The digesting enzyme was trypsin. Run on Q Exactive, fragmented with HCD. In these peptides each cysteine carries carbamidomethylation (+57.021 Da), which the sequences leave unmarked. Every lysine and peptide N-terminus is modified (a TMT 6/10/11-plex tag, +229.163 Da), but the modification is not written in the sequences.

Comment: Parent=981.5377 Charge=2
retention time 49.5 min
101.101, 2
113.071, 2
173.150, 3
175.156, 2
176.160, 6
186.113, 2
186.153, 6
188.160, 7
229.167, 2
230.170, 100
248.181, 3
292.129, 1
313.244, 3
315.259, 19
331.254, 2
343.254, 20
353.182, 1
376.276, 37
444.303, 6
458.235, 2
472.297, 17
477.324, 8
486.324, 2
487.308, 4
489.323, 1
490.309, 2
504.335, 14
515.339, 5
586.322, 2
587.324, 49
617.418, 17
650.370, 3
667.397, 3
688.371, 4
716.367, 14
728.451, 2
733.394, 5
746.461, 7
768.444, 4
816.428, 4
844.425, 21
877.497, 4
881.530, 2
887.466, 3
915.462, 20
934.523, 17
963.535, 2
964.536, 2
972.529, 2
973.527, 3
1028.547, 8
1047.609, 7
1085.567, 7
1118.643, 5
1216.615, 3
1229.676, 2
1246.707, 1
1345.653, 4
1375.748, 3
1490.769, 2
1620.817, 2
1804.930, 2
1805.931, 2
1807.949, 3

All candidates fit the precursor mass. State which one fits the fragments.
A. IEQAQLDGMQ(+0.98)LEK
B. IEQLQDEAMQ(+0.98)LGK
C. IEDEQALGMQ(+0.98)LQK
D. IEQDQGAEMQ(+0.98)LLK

C, that is, IEDEQALGMQ(+0.98)LQK. Matched b and y ion counts: 4 for A, 6 for B, 22 for C and 4 for D.

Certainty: almost certain
Peak assignments:
tag ion	230.170
a1	315.259
b1	343.254
y1	376.276
a2	444.303
b2	472.297
y2-H2O	486.324
y2-NH3	487.308
y2	504.335
b3	587.324
y3	617.418
y10(2+)	688.371
b4	716.367
y4-H2O	728.451
y4	746.461
a5	816.428
b5	844.425
y5	877.497
a6	887.466
b6	915.462
y6	934.523
p-H2O(2+)	972.529
b7	1028.547
y7	1047.609
b8	1085.567
y8	1118.643
b9	1216.615
y9-NH3	1229.676
y9	1246.707
b10	1345.653
y10	1375.748
y11	1490.769